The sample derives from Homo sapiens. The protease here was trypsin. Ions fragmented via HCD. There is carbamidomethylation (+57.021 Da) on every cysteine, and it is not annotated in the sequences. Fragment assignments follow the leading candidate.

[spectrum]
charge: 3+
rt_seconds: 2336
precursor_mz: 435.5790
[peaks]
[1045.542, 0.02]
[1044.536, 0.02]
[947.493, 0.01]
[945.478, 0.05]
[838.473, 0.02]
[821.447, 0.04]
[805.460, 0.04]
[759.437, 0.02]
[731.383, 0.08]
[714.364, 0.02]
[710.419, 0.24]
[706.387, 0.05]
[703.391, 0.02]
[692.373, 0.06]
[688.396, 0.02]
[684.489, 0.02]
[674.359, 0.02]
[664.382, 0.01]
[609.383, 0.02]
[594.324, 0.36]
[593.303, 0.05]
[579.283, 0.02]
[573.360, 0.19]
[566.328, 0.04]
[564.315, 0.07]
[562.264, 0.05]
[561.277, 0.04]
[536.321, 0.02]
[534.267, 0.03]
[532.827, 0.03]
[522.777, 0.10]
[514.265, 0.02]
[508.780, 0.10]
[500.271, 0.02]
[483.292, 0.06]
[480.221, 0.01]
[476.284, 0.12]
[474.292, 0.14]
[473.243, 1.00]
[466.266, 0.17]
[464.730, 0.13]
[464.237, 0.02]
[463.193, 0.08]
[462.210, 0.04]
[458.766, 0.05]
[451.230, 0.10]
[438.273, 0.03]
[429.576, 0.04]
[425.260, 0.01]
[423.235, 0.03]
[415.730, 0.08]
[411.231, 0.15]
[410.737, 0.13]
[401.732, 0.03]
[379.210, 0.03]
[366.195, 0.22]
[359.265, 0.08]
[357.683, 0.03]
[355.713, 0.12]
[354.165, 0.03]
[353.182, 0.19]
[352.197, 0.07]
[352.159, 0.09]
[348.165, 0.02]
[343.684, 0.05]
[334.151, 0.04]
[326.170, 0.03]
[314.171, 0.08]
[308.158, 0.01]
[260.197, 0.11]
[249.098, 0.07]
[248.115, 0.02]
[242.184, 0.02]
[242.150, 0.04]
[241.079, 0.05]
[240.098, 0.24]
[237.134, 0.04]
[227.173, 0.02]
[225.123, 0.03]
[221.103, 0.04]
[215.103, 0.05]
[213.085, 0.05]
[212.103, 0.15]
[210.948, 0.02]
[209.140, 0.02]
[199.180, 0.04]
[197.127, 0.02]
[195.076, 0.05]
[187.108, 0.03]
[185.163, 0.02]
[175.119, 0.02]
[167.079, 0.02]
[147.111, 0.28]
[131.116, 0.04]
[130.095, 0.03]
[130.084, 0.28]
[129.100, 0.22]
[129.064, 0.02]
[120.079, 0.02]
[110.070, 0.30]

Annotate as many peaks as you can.
immonium H at 110.07, y(1)-NH3 at 130.08, y(1) at 147.11, a(2) at 213.09, b(2) at 241.08, y(2)-H2O at 242.18, y(2) at 260.20, int. VDV at 314.17, a(3) at 326.17, int. HVD at 352.16, b(3) at 354.17, y(6)²⁺ at 355.71, b(6)-H2O²⁺ at 357.68, y(3) at 359.27, int. LQH at 379.21, y(7)-H2O²⁺ at 410.74, y(7)-NH3²⁺ at 411.23, precursor-H2O³⁺ at 429.58, int. HVDV at 451.23, b(8)-H2O²⁺ at 464.73, y(4) at 474.29, y(8)²⁺ at 476.28, int. QHVD at 480.22, b(9)-H2O²⁺ at 514.27, y(9)²⁺ at 532.83, y(5) at 573.36, y(6) at 710.42, y(7)-NH3 at 821.45, y(7) at 838.47

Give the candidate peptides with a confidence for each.
(pyro)-QEILQHVDVIK 99%

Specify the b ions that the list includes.
b2 and b3.

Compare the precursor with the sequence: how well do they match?
The m/z calculates to 435.5785, so the error is +1.2 ppm.

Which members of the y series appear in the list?
y1, y2, y3, y4, y5, y6, y7, y8 and y9.